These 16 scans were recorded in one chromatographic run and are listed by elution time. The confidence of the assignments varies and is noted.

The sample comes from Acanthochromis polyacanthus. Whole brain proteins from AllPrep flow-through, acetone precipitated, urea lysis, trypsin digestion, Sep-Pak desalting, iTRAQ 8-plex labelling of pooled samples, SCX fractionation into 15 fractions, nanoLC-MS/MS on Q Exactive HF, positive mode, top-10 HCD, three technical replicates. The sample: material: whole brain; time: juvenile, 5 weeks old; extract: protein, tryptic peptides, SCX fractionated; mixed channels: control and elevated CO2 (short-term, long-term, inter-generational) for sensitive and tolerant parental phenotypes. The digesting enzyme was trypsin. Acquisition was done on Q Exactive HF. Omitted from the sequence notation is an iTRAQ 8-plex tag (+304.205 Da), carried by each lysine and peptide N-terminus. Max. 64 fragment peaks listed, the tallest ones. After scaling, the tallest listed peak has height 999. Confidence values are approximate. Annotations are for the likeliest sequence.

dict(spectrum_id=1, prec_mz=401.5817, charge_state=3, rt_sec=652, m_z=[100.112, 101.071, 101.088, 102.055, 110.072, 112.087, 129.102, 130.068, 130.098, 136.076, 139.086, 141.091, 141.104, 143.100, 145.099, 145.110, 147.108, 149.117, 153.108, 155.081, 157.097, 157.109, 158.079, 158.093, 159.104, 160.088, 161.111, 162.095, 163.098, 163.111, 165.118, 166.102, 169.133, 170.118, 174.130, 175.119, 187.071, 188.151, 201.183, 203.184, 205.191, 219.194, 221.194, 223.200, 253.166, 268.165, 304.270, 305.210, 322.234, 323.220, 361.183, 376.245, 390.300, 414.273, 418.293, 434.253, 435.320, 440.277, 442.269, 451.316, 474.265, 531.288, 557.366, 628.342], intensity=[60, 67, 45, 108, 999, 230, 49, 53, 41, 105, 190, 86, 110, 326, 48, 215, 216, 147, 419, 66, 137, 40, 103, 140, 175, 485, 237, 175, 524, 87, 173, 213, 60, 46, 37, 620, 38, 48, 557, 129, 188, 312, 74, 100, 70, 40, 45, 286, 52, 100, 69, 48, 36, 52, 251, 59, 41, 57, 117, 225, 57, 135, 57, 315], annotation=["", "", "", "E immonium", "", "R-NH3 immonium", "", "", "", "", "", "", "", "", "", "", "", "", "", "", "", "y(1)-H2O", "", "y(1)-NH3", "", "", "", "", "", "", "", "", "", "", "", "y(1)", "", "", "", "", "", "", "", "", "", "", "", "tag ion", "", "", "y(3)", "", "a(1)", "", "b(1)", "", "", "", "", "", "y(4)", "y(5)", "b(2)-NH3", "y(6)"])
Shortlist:
1. LRPGLGER with an M+1 precursor: almost certain, 99%
Matched intensity: 23%; Precursor neutral mass: 1201.723 Da (M+1 peak)

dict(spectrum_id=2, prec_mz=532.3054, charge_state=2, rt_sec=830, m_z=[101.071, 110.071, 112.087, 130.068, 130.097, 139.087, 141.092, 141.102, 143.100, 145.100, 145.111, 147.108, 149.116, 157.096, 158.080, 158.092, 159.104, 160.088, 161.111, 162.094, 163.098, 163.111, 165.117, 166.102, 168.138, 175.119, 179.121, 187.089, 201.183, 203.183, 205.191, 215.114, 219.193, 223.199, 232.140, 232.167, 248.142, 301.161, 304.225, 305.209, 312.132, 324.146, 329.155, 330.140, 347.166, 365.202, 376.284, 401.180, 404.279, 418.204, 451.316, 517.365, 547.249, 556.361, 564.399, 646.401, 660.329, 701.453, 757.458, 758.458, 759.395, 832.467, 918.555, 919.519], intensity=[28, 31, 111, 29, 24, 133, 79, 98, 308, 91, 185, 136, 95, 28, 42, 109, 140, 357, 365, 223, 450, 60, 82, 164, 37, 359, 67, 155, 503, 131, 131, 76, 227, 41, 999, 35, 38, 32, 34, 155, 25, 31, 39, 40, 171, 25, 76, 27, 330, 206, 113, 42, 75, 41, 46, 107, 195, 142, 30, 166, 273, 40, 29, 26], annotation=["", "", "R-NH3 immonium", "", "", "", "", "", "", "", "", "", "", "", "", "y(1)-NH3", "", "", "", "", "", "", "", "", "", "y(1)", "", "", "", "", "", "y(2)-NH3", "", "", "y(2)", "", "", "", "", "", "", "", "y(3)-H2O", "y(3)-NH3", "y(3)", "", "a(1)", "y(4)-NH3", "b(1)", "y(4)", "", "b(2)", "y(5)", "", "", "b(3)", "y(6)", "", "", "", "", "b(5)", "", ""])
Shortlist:
1. VIEAN[Deamidated]GR: almost certain, 99%
Matched intensity: 35%; Precursor neutral mass: 1062.596 Da

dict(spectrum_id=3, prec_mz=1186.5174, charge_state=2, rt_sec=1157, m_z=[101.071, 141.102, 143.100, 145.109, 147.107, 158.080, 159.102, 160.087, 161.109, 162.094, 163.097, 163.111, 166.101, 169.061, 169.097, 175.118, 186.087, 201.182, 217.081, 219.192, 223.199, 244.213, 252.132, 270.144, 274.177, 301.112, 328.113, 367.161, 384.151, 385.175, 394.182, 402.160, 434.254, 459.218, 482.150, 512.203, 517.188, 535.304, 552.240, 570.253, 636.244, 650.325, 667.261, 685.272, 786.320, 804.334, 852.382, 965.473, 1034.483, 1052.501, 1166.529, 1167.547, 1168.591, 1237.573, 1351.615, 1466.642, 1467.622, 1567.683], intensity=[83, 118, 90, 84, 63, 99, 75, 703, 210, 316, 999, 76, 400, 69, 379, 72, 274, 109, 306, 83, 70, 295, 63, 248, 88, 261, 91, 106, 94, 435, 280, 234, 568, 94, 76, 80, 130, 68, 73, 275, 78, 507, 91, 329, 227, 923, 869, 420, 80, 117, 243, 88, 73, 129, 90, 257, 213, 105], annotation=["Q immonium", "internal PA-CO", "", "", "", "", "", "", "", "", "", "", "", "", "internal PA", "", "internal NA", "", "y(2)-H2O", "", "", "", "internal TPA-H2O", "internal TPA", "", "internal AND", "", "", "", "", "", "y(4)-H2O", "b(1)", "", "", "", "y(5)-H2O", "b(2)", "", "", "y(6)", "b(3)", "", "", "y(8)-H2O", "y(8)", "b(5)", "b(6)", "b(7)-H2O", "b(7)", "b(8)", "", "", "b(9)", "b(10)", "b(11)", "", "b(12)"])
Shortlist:
1. ETDSDLSNANDTPATDGQDT with an M+1 precursor: almost certain, 99%
Matched intensity: 52%; Precursor neutral mass: 2371.020 Da (M+1 peak)

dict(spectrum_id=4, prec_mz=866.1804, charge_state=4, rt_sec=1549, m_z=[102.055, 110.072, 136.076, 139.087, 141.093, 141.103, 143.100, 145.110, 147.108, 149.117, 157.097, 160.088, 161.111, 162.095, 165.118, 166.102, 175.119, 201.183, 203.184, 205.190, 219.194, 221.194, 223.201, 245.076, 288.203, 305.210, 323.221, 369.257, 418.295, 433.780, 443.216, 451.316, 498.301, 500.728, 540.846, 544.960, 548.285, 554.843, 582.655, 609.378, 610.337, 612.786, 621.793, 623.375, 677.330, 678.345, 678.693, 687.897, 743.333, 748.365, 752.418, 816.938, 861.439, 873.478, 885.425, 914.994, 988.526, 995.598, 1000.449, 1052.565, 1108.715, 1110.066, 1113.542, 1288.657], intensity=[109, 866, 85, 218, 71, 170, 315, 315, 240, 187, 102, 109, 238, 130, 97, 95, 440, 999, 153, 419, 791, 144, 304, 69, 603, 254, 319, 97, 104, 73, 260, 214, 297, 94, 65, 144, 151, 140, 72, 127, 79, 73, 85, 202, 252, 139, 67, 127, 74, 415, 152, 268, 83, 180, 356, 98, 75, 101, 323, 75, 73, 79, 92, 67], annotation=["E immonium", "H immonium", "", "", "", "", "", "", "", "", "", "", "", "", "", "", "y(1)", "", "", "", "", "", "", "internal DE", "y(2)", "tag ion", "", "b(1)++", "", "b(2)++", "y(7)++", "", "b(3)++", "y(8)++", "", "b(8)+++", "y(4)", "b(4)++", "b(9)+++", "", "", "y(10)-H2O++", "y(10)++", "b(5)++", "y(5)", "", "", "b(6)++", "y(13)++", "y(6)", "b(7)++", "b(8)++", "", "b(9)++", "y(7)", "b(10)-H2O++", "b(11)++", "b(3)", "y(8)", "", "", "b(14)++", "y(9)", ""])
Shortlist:
1. KEEIHEEELTEGADEIDHAEMELR with an M+1 precursor: almost certain, 99%
Matched intensity: 50%; Precursor neutral mass: 3460.692 Da (M+1 peak)

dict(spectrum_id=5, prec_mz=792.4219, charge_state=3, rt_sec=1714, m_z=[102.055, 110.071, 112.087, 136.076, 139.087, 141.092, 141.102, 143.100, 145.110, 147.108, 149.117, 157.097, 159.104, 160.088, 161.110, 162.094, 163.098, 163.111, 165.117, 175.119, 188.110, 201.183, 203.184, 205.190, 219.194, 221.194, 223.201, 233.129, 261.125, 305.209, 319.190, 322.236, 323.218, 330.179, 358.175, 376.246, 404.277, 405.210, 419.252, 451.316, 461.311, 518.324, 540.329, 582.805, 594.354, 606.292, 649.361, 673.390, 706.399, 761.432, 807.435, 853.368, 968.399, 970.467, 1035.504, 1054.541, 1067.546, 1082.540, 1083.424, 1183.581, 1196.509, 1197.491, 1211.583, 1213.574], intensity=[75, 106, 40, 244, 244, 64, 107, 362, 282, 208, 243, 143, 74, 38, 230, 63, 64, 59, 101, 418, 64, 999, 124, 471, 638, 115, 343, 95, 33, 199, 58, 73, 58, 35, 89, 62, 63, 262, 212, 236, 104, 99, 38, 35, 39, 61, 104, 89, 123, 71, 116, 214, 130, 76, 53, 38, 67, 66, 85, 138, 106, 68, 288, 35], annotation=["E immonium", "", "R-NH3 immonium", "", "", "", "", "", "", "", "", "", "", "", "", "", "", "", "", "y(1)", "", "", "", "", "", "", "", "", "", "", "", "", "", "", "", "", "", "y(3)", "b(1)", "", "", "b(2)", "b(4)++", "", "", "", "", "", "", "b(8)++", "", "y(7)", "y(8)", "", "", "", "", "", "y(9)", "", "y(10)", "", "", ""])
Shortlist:
1. NVKEVLDDFGEDTER with an M+1 precursor: almost certain, 99%
Matched intensity: 18%; Precursor neutral mass: 2374.244 Da (M+1 peak)

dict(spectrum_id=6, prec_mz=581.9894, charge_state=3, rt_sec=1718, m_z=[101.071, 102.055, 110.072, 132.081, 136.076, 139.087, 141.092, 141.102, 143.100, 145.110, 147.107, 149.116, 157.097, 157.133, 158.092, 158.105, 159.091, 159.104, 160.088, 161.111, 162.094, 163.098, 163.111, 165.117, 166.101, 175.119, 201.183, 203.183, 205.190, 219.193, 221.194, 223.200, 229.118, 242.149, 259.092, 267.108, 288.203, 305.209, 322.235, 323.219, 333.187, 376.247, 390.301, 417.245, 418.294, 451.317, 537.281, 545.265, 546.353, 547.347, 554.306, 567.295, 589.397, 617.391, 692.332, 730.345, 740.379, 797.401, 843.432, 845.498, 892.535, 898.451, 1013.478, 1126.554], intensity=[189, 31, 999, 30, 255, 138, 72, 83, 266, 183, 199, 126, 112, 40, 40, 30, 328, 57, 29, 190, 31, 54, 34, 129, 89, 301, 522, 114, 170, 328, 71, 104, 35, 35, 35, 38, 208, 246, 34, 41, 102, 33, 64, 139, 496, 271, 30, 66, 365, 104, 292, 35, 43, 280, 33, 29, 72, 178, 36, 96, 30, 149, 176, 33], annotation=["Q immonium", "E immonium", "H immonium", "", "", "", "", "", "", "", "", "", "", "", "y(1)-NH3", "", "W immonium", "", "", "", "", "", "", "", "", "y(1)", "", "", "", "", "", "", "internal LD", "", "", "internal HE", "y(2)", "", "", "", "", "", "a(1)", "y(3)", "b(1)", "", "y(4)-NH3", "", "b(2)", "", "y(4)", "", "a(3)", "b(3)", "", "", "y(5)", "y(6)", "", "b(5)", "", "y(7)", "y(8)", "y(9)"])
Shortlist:
1. LQALDTGWHELR with an M+1 precursor: almost certain, 99%
Matched intensity: 50%; Precursor neutral mass: 1742.946 Da (M+1 peak)

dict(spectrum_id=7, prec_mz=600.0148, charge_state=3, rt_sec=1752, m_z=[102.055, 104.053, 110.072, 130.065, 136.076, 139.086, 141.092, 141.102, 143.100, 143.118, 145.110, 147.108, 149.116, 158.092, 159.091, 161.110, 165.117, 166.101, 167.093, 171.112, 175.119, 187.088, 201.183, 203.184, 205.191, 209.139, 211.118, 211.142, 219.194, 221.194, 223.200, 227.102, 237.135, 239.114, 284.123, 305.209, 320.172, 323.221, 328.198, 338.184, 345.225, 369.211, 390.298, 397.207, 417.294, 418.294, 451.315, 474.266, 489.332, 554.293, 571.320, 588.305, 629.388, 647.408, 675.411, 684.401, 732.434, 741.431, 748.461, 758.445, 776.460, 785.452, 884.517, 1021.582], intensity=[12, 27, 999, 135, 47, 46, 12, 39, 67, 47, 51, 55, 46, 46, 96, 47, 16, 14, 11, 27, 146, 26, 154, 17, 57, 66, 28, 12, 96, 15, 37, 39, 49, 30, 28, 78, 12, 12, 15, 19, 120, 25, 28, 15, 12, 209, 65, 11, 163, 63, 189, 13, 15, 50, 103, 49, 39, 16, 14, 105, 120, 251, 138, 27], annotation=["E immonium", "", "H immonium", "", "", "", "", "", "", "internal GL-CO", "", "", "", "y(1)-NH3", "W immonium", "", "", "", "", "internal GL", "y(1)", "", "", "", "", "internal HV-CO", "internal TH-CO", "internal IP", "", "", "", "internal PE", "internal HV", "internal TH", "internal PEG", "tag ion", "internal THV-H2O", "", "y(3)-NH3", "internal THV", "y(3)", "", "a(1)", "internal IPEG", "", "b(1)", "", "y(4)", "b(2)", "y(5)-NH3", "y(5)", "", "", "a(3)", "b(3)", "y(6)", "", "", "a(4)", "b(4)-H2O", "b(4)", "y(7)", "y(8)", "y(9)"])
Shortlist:
1. IAWTHVTIPEGLR with an M+1 precursor: almost certain, 99%
Matched intensity: 74%; Precursor neutral mass: 1797.023 Da (M+1 peak)

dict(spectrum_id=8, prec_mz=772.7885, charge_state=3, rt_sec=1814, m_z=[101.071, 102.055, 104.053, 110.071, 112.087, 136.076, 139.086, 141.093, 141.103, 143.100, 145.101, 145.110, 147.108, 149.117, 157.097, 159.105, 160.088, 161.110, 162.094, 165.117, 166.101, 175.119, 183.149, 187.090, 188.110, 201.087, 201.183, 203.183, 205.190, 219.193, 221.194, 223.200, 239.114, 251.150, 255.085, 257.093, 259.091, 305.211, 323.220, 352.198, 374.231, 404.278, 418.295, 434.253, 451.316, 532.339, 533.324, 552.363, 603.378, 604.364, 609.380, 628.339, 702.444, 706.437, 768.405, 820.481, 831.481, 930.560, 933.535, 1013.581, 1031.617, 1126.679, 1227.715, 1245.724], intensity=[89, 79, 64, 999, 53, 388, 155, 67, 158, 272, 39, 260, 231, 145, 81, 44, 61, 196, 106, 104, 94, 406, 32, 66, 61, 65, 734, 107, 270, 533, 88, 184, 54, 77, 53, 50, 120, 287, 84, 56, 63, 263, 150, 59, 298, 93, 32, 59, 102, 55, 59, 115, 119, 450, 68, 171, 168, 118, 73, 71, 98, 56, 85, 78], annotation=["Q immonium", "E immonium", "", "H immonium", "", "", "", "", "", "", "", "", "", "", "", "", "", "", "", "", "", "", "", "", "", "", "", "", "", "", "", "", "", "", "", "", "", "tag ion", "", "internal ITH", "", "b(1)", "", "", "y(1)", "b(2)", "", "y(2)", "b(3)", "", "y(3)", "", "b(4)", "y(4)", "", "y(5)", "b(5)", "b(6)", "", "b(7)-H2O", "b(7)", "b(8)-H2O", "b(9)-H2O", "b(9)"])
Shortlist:
1. VQAVEVTITHLNPGTK with an M+1 precursor: almost certain, 99%
Matched intensity: 38%; Precursor neutral mass: 2315.344 Da (M+1 peak)

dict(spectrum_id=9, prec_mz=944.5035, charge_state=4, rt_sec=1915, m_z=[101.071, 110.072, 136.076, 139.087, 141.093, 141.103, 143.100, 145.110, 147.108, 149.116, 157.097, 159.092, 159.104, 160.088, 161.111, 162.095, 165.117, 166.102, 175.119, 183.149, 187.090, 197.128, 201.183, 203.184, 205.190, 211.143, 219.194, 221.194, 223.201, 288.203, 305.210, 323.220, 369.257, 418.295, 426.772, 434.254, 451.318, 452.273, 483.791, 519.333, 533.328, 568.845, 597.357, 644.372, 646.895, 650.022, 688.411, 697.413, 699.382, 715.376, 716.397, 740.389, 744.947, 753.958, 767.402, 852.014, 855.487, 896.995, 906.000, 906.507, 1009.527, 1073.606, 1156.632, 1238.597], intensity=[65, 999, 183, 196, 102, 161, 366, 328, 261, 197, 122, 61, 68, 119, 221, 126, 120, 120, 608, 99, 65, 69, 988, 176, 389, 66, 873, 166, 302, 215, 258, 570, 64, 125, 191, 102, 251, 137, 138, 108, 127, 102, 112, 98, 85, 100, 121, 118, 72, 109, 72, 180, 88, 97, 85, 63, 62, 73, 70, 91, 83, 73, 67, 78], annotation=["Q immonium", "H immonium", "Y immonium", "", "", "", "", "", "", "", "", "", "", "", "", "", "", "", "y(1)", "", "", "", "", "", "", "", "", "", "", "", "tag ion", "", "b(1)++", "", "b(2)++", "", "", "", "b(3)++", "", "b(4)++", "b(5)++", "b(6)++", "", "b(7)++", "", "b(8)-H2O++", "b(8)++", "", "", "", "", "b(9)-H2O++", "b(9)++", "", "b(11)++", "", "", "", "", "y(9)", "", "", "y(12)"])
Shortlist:
1. KDNVAGVTLPVFEHYQEGGDSYELTGLAR with an M+1 precursor: highly likely, 85%
Matched intensity: 30%; Precursor neutral mass: 3773.985 Da (M+1 peak)

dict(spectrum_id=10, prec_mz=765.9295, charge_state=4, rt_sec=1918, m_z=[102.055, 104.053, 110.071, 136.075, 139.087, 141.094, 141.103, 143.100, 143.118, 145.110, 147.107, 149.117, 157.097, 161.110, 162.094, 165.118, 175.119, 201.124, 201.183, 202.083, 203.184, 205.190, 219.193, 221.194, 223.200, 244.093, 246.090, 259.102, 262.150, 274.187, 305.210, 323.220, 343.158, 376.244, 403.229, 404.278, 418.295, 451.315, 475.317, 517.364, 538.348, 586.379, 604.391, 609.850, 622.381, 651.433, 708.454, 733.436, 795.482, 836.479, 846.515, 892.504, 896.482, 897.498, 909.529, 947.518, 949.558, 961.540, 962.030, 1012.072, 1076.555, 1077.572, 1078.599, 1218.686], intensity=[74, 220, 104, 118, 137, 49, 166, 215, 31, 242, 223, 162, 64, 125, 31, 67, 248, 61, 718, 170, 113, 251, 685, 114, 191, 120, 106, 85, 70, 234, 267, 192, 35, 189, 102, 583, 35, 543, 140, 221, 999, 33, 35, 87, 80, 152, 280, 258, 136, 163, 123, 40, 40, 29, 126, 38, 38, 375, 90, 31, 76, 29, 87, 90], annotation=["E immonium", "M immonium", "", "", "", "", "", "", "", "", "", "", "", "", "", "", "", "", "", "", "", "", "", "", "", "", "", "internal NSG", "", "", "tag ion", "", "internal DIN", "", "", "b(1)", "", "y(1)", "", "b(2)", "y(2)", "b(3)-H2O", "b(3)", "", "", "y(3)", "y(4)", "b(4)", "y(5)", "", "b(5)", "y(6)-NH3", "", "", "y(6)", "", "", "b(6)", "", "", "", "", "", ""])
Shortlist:
1. VISELN[Deamidated]GKDINEVMNSGLSK: about even, 60%
2. VISELNGKDIN[Deamidated]EVMNSGLSK: less likely, 30%
Precursor neutral mass: 3059.689 Da

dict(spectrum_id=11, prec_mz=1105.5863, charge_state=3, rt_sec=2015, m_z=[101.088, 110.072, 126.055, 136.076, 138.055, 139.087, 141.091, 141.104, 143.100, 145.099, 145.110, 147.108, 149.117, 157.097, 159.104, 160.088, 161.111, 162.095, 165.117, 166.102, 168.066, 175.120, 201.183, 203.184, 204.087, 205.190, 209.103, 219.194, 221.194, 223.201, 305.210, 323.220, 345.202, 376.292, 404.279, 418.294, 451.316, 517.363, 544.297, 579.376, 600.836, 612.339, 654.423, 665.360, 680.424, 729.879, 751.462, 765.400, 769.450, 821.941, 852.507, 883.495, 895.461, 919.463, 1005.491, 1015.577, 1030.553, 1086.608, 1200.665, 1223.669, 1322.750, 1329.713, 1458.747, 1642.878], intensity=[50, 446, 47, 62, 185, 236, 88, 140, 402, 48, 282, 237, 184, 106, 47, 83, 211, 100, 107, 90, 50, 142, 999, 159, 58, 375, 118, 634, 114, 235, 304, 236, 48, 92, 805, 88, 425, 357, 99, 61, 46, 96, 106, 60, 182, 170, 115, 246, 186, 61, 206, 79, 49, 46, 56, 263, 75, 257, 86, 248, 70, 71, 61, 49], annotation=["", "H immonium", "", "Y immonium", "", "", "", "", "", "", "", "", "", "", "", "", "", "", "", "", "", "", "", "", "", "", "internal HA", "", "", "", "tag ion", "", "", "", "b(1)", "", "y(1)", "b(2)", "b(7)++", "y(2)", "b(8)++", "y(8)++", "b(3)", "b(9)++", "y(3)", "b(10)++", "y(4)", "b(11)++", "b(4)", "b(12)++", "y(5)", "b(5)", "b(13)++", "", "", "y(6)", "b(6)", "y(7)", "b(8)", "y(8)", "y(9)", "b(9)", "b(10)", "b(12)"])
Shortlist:
1. VIHDNFGIEEALM[Oxidation]TTVHAYTATQK with an M+1 precursor: almost certain, 99%
Matched intensity: 48%; Precursor neutral mass: 3313.737 Da (M+1 peak)

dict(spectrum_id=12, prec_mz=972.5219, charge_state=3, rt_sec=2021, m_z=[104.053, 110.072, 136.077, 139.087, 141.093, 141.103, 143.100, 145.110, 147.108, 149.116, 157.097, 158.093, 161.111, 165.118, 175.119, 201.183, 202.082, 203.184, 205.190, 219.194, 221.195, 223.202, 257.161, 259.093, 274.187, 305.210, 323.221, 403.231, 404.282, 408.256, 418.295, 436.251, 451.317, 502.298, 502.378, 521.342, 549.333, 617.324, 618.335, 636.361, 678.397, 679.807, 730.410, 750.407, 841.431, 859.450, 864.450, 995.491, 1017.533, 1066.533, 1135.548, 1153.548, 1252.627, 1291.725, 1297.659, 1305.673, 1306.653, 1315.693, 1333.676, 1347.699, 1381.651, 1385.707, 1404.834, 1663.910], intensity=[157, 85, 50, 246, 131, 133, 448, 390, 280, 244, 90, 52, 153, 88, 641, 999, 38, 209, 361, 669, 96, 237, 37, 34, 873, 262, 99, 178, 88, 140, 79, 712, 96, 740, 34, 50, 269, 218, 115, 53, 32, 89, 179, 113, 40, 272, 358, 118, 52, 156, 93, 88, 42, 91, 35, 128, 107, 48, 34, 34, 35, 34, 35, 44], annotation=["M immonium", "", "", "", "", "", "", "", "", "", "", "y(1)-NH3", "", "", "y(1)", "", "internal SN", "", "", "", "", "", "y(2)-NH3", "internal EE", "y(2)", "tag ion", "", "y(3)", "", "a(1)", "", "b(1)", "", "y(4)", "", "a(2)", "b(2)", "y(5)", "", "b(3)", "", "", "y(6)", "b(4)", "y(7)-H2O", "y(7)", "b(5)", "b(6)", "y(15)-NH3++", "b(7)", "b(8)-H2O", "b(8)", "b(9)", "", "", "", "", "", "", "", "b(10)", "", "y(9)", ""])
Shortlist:
1. MLSNNMASVEELKEIDVEVR with an M+1 precursor: almost certain, 99%
Matched intensity: 50%; Precursor neutral mass: 2914.544 Da (M+1 peak)

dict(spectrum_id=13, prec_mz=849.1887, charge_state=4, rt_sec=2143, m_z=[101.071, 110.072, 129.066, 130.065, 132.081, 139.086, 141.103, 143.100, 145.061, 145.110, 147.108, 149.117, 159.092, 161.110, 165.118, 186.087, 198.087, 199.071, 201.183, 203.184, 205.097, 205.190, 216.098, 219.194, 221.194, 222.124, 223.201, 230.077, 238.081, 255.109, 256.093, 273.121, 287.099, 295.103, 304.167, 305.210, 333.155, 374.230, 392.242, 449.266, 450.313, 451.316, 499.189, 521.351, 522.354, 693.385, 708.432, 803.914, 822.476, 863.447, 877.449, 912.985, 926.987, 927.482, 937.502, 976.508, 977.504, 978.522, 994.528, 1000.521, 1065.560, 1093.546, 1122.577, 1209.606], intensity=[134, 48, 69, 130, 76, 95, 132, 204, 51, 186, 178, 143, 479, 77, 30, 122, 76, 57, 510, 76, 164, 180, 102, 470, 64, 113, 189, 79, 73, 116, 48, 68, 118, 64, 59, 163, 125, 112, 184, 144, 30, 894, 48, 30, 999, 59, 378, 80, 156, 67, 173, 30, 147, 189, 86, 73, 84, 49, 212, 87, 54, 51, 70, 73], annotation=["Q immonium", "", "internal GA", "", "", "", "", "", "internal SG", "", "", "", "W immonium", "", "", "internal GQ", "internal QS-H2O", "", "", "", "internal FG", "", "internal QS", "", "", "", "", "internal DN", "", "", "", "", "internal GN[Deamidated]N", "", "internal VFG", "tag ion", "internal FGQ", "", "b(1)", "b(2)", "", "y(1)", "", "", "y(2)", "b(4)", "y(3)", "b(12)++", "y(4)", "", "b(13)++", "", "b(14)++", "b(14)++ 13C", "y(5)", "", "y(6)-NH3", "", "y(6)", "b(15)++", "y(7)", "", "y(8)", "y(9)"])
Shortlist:
1. SGPFGQVFRPDNFVFGQSGAGN[Deamidated]NWAK: highly likely, 85%
2. SGPFGQVFRPDNFVFGQSGAGNN[Deamidated]WAK: less likely, 10%
Matched intensity: 60%; Precursor neutral mass: 3392.726 Da

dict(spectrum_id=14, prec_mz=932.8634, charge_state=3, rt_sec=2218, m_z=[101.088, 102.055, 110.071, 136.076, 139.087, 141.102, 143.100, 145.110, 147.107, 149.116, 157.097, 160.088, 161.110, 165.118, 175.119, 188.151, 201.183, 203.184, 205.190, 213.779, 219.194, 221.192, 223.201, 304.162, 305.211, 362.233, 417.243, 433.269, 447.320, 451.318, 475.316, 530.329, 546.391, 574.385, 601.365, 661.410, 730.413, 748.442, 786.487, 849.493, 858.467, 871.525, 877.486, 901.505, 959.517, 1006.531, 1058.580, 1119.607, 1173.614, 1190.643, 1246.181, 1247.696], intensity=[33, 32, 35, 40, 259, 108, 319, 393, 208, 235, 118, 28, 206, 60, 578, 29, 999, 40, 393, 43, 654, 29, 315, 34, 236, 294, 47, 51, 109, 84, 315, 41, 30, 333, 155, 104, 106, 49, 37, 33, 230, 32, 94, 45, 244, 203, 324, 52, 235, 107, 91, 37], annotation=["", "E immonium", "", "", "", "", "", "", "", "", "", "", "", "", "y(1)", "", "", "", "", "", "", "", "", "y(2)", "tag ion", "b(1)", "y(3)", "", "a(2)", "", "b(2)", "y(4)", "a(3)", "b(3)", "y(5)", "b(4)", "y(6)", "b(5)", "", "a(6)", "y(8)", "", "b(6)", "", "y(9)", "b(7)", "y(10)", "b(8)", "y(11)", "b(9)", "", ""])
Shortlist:
1. GLVSSEELAKDVTGAEALLER with an M+1 precursor: almost certain, 99%
Matched intensity: 45%; Precursor neutral mass: 2795.568 Da (M+1 peak)

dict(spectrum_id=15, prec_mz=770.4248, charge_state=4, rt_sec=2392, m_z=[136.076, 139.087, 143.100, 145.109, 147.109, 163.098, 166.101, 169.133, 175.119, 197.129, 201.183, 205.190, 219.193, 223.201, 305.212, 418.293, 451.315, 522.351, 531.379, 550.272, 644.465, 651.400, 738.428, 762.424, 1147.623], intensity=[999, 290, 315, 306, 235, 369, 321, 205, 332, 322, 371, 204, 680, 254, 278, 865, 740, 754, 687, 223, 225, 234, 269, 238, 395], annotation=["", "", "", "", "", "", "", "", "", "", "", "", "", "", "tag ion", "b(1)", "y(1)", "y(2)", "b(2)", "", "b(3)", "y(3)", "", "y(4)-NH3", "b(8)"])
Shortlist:
1. IIITGDDDVDQEQALAIAIQEAK with an M+1 precursor: more likely than not, 80%
Precursor neutral mass: 3077.670 Da (M+1 peak)

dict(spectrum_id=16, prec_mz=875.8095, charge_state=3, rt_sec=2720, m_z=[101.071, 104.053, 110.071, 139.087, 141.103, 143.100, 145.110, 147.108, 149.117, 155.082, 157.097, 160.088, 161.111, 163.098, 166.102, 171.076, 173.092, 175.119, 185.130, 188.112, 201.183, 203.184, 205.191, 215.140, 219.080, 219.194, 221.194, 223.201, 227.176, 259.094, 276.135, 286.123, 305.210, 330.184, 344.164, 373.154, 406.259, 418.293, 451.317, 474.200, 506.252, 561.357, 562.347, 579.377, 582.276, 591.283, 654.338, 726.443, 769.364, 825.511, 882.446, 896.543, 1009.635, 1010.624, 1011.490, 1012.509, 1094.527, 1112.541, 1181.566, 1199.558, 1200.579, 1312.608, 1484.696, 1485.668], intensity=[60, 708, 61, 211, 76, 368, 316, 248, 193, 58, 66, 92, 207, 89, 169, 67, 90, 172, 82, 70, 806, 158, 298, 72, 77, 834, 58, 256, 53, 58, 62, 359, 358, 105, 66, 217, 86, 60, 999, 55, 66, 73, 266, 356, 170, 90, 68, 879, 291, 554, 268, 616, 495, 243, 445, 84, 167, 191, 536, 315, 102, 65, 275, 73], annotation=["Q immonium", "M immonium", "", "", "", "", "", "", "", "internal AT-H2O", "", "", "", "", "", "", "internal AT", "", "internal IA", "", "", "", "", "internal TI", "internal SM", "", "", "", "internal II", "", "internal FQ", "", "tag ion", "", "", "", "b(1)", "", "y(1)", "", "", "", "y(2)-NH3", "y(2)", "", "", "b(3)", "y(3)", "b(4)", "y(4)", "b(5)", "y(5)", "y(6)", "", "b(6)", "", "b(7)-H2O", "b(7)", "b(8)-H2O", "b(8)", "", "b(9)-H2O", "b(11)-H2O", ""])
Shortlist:
1. TM[Oxidation]TDLETSMATIIAVFQK with an M+1 precursor: almost certain, 99%
Matched intensity: 56%; Precursor neutral mass: 2624.407 Da (M+1 peak)